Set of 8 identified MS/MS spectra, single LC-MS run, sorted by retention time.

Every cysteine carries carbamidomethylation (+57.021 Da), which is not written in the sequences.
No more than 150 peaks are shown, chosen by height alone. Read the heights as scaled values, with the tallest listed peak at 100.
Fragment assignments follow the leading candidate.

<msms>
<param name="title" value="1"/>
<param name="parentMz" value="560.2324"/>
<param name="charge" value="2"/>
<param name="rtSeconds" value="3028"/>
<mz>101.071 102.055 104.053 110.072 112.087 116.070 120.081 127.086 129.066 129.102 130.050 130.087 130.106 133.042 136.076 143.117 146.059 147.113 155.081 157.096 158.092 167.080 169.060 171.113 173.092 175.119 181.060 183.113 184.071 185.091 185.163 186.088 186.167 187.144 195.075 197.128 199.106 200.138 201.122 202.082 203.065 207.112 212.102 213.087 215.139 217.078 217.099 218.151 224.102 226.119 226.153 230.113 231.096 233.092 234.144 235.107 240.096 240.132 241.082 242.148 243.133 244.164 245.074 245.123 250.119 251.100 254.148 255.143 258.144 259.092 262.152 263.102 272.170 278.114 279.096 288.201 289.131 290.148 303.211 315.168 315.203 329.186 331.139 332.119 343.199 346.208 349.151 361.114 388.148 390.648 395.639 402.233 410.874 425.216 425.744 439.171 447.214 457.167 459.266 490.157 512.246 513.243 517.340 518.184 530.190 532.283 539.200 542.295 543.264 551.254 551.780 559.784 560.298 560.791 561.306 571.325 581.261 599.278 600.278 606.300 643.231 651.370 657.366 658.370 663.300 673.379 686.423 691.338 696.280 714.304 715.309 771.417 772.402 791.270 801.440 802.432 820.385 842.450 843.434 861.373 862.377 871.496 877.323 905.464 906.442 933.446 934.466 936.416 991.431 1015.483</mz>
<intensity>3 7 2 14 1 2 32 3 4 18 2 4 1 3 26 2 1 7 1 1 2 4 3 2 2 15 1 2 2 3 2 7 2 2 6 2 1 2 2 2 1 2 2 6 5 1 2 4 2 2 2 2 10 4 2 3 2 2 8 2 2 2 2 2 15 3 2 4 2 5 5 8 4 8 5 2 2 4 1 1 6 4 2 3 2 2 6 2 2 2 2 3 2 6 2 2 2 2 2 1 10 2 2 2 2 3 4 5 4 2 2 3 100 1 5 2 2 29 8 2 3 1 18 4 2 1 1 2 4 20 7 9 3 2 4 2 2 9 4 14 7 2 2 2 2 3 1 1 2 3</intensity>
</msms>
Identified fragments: 175.119: y1, 262.152: y2, 425.216: y3, 512.246: y4, 599.278: y5, 714.304: y6, 861.373: y7, 259.092: b2, 158.092: y1-NH3, 245.123: y2-NH3, 581.261: y5-H2O, 241.082: b2-H2O, 388.148: b3-H2O, 102.055: a1, 231.096: a2, 112.087: Imm-R-NH3, 120.081: Imm-F, 136.076: Imm-Y, 600.278: y5 iso1, 715.309: y6 iso1, 862.377: y7 iso1
First choice: EEFDSSYSR
Confidence: 99%
Molecular formula: C47H66N12O20
Calculated mass: 1118.4516 Da
Mass error: -1.2 ppm
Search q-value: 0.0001
From protein: peptidylprolyl isomerase (DPMN_095461, A0A9D4L7M0)
Protein positions: 63-71
Precursor neutral mass: 1118.450 Da
Residues whose order the peaks leave open: none

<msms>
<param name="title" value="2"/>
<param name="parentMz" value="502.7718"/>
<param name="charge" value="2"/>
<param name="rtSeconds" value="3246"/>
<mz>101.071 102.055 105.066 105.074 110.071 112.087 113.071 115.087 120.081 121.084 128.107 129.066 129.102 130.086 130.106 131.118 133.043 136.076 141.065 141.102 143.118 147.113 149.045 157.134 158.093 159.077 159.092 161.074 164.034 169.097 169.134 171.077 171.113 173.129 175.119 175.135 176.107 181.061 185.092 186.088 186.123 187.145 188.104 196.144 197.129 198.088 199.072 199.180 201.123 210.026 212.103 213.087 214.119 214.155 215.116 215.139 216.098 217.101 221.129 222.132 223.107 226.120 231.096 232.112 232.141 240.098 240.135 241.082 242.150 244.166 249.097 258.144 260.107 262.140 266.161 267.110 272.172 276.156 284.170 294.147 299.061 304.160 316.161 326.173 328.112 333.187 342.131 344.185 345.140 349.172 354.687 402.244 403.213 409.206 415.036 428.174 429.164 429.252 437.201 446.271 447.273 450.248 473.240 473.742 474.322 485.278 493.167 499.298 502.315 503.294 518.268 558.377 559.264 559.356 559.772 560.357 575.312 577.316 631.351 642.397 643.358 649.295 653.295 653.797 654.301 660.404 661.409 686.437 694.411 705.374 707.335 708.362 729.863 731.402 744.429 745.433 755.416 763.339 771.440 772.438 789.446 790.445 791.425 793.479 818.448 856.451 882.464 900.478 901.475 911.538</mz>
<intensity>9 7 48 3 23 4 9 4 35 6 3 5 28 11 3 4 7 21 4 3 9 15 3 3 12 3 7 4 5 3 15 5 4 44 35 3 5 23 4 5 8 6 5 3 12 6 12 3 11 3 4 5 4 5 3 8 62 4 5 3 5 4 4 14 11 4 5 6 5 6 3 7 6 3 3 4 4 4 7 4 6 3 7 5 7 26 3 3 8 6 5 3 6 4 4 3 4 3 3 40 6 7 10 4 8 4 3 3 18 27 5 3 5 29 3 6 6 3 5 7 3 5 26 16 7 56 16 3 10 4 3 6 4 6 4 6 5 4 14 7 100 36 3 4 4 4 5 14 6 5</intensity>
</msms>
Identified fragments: 175.119: y1, 232.141: y2, 333.187: y3, 446.271: y4, 559.356: y5, 660.404: y6, 789.446: y7, 216.098: b2, 345.140: b3, 158.093: y1-NH3, 215.116: y2-NH3, 316.161: y3-NH3, 642.397: y6-H2O, 771.440: y7-H2O, 900.478: y8-NH3, 450.248: y8-H2O^2+, 198.088: b2-H2O, 199.072: b2-NH3, 328.112: b3-NH3, 428.174: b4-H2O, 429.164: b4-NH3, 188.104: a2, 141.065: int TG-H2O, 159.077: int TG, 187.145: int TL-CO, 197.129: int TL-H2O, 213.087: int ET-H2O, 215.139: int TL, 231.096: int ET, 101.071: Imm-Q, 102.055: Imm-E, 112.087: Imm-R-NH3, 217.101: b2 iso1, 447.273: y4 iso1, 560.357: y5 iso1, 661.409: y6 iso1, 772.438: y7-H2O iso1, 790.445: y7 iso1, 901.475: y8-NH3 iso1
First choice: SQETLLTGR
Confidence: 99%
Molecular formula: C41H73N13O16
Calculated mass: 1003.5298 Da
Mass error: -0.8 ppm
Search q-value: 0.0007
Precursor neutral mass: 1003.529 Da
Residues whose order the peaks leave open: S1-Q2

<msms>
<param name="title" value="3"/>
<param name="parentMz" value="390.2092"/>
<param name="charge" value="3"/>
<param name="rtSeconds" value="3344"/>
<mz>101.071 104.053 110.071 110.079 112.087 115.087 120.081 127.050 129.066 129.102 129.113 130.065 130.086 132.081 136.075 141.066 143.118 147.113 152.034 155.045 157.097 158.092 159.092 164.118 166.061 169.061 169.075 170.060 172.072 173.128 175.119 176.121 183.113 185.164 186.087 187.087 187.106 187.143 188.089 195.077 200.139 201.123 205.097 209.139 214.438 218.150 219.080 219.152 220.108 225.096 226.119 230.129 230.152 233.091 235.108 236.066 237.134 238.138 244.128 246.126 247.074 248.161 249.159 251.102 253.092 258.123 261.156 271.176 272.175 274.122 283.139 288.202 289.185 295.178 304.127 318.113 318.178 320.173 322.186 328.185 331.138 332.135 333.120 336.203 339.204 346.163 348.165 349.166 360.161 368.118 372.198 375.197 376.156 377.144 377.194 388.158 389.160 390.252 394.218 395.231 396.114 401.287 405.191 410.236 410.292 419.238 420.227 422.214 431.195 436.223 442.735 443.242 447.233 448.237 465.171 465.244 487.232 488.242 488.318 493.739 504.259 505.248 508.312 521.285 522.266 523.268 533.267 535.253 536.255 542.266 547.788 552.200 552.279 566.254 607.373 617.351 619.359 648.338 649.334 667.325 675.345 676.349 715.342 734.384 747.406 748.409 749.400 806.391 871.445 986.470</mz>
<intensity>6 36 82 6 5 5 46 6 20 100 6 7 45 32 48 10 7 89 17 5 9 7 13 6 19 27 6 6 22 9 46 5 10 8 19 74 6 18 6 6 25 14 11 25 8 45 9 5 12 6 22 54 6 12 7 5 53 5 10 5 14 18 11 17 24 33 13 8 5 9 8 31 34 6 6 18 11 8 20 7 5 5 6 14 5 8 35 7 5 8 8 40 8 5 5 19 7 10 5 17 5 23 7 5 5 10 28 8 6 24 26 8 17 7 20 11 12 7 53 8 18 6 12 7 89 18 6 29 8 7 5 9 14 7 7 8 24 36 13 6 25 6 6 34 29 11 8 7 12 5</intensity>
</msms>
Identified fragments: 147.113: y1, 218.150: y2, 289.185: y3, 420.227: y4, 535.253: y5, 648.338: y6, 747.406: y7, 442.735: y8^2+, 186.087: b2, 422.214: b4, 521.285: b5, 749.400: b7, 375.197: b7^2+, 129.102: y1-H2O, 130.086: y1-NH3, 200.139: y2-H2O, 201.123: y2-NH3, 271.176: y3-H2O, 547.788: y10-NH3^2+, 169.061: b2-NH3, 405.191: b4-NH3, 504.259: b5-NH3, 158.092: a2, 394.218: a4, 274.122: int MAA, 318.113: int DMA, 328.185: int VLD, 336.203: int VHV, 431.195: int LDMA, 465.244: int HVLD, 101.071: Imm-Q, 104.053: Imm-M, 110.071: Imm-H, 219.152: y2 iso1, 536.255: y5 iso1, 748.409: y7 iso1
First choice: GQVHVLDMAAK
Confidence: 99%
Molecular formula: C50H85N15O15S
Calculated mass: 1167.6070 Da
Mass error: -1.1 ppm
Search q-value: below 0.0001
From protein: ATP citrate synthase (DPMN_063159, A0A9D4CAR3)
Protein positions: 207-217
Precursor neutral mass: 1167.606 Da
Residues whose order the peaks leave open: G1-Q2

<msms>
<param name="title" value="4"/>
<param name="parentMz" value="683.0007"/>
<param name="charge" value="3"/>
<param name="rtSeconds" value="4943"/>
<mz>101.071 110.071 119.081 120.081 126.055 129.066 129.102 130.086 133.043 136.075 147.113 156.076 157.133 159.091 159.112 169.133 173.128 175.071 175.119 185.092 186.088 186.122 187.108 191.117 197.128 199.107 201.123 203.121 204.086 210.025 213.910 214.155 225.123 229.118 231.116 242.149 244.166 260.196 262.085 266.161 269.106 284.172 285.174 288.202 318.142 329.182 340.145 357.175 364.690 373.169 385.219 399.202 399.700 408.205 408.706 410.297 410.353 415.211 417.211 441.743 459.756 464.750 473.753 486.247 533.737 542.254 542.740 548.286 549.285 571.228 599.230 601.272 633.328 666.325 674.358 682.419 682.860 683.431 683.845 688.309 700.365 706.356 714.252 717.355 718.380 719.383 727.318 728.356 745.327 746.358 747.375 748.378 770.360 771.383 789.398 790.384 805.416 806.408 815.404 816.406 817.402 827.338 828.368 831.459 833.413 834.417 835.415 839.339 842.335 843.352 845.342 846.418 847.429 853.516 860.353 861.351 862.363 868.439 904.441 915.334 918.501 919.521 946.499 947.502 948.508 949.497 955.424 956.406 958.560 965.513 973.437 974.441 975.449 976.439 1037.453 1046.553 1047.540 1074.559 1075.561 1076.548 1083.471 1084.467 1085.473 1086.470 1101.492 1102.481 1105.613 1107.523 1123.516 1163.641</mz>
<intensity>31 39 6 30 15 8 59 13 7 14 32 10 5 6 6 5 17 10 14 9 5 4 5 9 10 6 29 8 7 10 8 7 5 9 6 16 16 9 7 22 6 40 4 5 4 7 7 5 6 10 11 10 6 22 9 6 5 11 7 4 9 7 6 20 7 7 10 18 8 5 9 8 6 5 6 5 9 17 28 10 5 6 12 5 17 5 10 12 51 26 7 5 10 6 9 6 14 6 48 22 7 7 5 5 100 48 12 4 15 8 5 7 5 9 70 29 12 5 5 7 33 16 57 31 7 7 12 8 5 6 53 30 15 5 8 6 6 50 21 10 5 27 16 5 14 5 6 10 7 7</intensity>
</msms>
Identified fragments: 147.113: y1, 284.172: y2, 415.211: y3, 486.247: y4, 601.272: y5, 688.309: y6, 745.327: y7, 373.169: y7^2+, 860.353: y8, 973.437: y9, 1101.492: y10, 229.118: b2, 385.219: b3, 548.286: b4, 833.413: b7, 417.211: b7^2+, 946.499: b8, 473.753: b8^2+, 1074.559: b9, 129.102: y1-H2O, 130.086: y1-NH3, 266.161: y2-H2O, 727.318: y7-H2O, 842.335: y8-H2O, 955.424: y9-H2O, 956.406: y9-NH3, 1084.467: y10-NH3, 542.254: y10-H2O^2+, 542.740: y10-NH3^2+, 364.690: b6-H2O^2+, 815.404: b7-H2O, 408.205: b7-H2O^2+, 464.750: b8-H2O^2+, 201.123: a2, 805.416: a7, 918.501: a8, 199.107: int PT, 214.155: int IQ-CO, 242.149: int IQ, 269.106: int MH, 329.182: int SIQ, 340.145: int AMH, 357.175: int QLD, 101.071: Imm-Q, 110.071: Imm-H, 136.075: Imm-Y, 285.174: y2 iso1, 408.706: b7-H2O^2+ iso1, 549.285: b4 iso1, 816.406: b7-H2O iso1, 817.402: b7-H2O iso2, 834.417: b7 iso1, 835.415: b7 iso2, 861.351: y8 iso1, 947.502: b8 iso1, 948.508: b8 iso2, 974.441: y9 iso1, 975.449: y9 iso2, 1075.561: b9 iso1, 1085.473: y10-NH3 iso1, 1086.470: y10-NH3 iso2
First choice: DIRYPTSIQLDGSDAMHK
Confidence: 99%
Molecular formula: C87H139N25O30S
Calculated mass: 2045.9840 Da
Mass error: -1.8 ppm
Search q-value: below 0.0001
From protein: Mitochondrial enolase superfamily member 1 (DPMN_091652, A0A9D4QZB0)
Protein positions: 14-31
Precursor neutral mass: 2045.980 Da
Residues whose order the peaks leave open: D1-I2, P5-S7

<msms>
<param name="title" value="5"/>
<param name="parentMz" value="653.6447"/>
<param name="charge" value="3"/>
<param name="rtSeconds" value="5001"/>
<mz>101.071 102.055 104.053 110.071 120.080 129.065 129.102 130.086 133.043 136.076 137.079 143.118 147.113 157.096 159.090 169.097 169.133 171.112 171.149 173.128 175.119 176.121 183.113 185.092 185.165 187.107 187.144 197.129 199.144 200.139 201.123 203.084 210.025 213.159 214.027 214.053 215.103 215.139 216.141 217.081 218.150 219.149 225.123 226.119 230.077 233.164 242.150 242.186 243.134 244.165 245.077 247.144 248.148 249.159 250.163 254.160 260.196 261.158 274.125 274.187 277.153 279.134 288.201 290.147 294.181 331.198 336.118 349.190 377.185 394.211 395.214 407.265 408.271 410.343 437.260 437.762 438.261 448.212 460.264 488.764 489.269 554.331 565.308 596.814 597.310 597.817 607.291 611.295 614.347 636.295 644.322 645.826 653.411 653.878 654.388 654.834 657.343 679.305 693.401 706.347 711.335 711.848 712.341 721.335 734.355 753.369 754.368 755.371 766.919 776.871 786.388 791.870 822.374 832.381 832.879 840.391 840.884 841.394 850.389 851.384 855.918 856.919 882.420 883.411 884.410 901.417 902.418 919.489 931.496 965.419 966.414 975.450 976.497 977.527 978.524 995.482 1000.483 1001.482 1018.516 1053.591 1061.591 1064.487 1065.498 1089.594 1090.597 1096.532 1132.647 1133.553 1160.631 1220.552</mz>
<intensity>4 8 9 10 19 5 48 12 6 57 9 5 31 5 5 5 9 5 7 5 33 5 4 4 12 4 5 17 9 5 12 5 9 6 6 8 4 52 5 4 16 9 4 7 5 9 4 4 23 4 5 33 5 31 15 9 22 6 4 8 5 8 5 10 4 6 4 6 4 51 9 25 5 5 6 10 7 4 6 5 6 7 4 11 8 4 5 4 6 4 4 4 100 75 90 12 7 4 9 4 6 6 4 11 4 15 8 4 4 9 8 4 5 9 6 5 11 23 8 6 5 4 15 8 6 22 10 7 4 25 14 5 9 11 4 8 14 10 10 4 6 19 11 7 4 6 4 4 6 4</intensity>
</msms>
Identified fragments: 175.119: y1, 290.147: y2, 565.308: y4, 753.369: y6, 882.420: y7, 995.482: y8, 1096.532: y9, 734.355: y12^2+, 791.870: y13^2+, 855.918: y14^2+, 377.185: b3, 185.092: b2-CH4SO, 349.190: a3, 102.055: Imm-E, 104.053: Imm-M, 120.080: Imm-F, 176.121: y1 iso1, 754.368: y6 iso1, 755.371: y6 iso2
First choice: TM[+15.9949]KDELETIEGMKFDR
Confidence: 90%
Molecular formula: C82H135N21O30S2
Calculated mass: 1957.9125 Da
Mass error: -0.1 ppm
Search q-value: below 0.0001
From protein: Heat shock protein 60 (DPMN_062056, A0A9D4HIY9)
Protein positions: 211-226
Precursor neutral mass: 1957.912 Da
Residues whose order the peaks leave open: T1-M2, E5-E7, G11-M12, K13-F14

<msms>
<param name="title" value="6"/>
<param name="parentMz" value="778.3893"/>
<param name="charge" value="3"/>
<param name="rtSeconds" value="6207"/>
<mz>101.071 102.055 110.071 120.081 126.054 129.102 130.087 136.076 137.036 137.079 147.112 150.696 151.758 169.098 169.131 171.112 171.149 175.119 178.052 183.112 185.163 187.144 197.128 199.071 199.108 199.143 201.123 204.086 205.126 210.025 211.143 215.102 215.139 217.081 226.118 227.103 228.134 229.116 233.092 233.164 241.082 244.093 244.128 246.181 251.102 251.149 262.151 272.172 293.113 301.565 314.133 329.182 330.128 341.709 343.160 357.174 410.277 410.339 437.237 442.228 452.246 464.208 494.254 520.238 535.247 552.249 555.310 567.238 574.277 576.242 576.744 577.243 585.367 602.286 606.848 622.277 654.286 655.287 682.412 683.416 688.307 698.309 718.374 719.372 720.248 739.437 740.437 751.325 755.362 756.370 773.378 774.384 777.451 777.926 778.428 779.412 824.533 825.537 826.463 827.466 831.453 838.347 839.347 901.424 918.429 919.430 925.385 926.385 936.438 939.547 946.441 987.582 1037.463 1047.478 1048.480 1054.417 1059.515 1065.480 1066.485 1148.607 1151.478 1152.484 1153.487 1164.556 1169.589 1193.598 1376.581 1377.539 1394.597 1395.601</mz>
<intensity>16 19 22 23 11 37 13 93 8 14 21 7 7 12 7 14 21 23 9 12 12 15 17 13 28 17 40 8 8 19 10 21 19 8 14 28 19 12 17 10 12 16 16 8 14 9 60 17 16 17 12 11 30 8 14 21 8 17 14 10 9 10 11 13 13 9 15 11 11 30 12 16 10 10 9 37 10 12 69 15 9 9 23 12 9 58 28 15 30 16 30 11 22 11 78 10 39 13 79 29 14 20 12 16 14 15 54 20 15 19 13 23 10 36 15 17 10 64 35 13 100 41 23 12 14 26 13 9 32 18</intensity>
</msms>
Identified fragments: 147.112: y1, 246.181: y2, 682.412: y6, 341.709: y6^2+, 739.437: y7, 826.463: y8, 939.547: y9, 1169.589: y11, 217.081: b2, 773.378: b7, 936.438: b8, 1065.480: b9, 1164.556: b10, 1394.597: b12, 129.102: y1-H2O, 130.087: y1-NH3, 199.071: b2-H2O, 755.362: b7-H2O, 918.429: b8-H2O, 1047.478: b9-H2O, 1376.581: b12-H2O, 102.055: a1, 330.128: int VDD, 437.237: int PPLE, 136.076: Imm-Y, 137.079: Imm-Y iso1, 683.416: y6 iso1, 740.437: y7 iso1, 756.370: b7-H2O iso1, 774.384: b7 iso1, 827.466: y8 iso1, 919.430: b8-H2O iso1, 1048.480: b9-H2O iso1, 1066.485: b9 iso1, 1395.601: b12 iso1
First choice: ESATRLDYEVDDLSGPPLEVK
Confidence: 99%
Molecular formula: C101H161N25O38
Calculated mass: 2332.1434 Da
Mass error: +1.1 ppm
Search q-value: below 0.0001
From protein: Replication protein A C-terminal domain-containing protein (DPMN_064108, A0A9D4HKS6)
Protein positions: 77-97
Precursor neutral mass: 2332.146 Da
Residues whose order the peaks leave open: E1-S2, A3-D7, P16-E19

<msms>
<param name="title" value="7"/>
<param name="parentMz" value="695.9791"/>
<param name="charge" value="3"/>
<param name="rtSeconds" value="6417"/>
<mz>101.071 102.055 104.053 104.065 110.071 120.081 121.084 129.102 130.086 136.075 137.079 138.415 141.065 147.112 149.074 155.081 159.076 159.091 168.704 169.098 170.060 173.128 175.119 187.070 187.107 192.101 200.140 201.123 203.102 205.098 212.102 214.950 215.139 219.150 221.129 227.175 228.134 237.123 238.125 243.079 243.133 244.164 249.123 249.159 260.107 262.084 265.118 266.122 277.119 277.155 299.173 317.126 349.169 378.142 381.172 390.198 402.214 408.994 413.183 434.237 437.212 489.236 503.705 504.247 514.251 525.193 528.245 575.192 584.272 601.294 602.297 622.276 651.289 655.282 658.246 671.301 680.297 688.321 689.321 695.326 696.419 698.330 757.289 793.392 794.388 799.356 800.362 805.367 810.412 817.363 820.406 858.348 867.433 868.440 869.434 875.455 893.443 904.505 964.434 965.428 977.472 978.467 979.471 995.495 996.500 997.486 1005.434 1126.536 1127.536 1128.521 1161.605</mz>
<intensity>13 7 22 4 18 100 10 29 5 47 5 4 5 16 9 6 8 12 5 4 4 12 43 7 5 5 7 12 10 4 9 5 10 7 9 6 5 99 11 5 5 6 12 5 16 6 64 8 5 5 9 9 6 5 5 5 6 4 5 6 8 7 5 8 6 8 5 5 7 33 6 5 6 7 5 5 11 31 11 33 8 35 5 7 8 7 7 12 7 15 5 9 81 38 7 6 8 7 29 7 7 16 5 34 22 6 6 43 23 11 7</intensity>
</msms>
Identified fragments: 147.112: y1, 390.198: y3, 504.247: y4, 601.294: y5, 688.321: y6, 817.363: y7, 964.434: y8, 159.076: b2, 575.192: b6, 129.102: y1-H2O, 130.086: y1-NH3, 584.272: y5-NH3, 671.301: y6-NH3, 799.356: y7-H2O, 805.367: y14-NH3^2+, 141.065: b2-H2O, 757.289: b8-H2O, 858.348: b9-H2O, 102.055: Imm-E, 120.081: Imm-F, 121.084: Imm-F iso1, 602.297: y5 iso1, 689.321: y6 iso1, 800.362: y7-H2O iso1
First choice: TGDDADTVTFVFESPNNEK
Confidence: 99%
Molecular formula: C89H132N22O36
Calculated mass: 2084.9175 Da
Mass error: -1.0 ppm
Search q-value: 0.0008
From protein: DNA sliding clamp PCNA (DPMN_027015, A0A9D4LUG0)
Protein positions: 92-110
Precursor neutral mass: 2084.915 Da
Residues whose order the peaks leave open: T1-G2, D3-D6, T7-V11, N17-E18
Another precursor seems to contribute: TYMQGLPYFDR, 2+, precursor 695.82. Ions: 175.119: y1, 265.118: b2, 437.212: y3, 810.412: y6, 867.433: y7, 995.495: y8, 1126.536: y9

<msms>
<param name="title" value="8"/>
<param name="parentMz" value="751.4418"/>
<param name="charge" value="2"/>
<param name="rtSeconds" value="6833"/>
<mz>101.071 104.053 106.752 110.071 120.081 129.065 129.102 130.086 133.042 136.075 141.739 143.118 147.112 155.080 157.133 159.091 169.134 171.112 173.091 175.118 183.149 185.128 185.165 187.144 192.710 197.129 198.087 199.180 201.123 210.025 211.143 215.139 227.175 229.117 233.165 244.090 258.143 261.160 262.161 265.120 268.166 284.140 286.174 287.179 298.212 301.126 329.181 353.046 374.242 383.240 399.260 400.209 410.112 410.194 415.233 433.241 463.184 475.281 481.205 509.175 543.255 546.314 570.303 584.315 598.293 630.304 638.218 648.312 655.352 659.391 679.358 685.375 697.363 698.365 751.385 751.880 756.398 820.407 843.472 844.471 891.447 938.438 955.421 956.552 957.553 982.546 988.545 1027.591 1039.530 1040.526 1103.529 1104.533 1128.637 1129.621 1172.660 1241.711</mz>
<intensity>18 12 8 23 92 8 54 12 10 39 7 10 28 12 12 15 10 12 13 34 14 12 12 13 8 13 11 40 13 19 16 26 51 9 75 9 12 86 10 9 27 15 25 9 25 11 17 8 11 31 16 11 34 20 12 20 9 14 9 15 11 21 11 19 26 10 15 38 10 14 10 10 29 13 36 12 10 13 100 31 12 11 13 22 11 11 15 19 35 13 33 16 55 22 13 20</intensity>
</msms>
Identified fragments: 147.112: y1, 383.240: y3, 659.391: y5, 843.472: y7, 956.552: y8, 1027.591: y9, 1128.637: y10, 1241.711: y11, 261.160: b2, 374.242: b3, 129.102: y1-H2O, 130.086: y1-NH3, 233.165: a2, 268.166: int ITA-H2O, 286.174: int ITA, 399.260: int LITA, 598.293: int PSIYH, 697.363: int PSIYHV, 110.071: Imm-H, 120.081: Imm-F, 136.075: Imm-Y, 262.161: b2 iso1, 287.179: int ITA iso1, 698.365: int PSIYHV iso1, 844.471: y7 iso1, 957.553: y8 iso1
First choice: FLITALPSIYHVK
Confidence: 99%
Molecular formula: C74H116N16O17
Calculated mass: 1500.8704 Da
Mass error: -0.9 ppm
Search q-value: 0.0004
From protein: Thioredoxin domain-containing protein (DPMN_071794, A0A9D4BW16)
Protein positions: 91-103
Precursor neutral mass: 1500.869 Da
Residues whose order the peaks leave open: F1-L2, P7-S8, I9-Y10, H11-V12

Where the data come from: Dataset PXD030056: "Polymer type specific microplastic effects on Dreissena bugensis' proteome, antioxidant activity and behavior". The biological source of the sample is Dreissena rostriformis bugensis. Digestion was done with trypsin. Acquired on Q Exactive HF-X.